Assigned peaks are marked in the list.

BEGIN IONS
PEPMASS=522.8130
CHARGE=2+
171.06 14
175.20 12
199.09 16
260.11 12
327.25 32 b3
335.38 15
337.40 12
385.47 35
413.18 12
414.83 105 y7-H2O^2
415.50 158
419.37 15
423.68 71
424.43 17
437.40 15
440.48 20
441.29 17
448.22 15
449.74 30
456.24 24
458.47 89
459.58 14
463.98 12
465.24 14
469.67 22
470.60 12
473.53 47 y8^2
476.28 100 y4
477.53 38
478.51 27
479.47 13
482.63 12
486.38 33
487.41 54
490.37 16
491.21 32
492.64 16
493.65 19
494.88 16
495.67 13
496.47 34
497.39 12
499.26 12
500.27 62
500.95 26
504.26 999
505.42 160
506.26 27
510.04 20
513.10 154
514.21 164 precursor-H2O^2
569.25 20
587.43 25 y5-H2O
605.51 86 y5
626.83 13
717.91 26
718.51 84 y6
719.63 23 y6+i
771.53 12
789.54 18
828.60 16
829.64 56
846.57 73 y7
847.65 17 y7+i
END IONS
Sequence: VVQLEGSK[+57.0215]K
Match probability: 70%
Other contenders: other - 30%
Observed mass: 1043.611 Da

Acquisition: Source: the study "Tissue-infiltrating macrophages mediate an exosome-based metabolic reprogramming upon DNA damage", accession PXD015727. The sample is from Mus musculus. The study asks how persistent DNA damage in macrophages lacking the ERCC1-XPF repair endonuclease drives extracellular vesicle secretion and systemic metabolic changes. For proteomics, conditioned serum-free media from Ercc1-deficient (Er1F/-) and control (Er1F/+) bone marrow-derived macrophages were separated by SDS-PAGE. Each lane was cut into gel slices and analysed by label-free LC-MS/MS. Sample conditions: run type: fraction series; material: bone marrow-derived macrophage conditioned medium; medium: serum-free medium; time: 24 hours culture; extract: SDS-PAGE gel slices, in-gel trypsin digest. The proteins were cleaved with trypsin. Mass spectrometer: LTQ Orbitrap. MS2 resolution: low (0.5 m/z tolerance).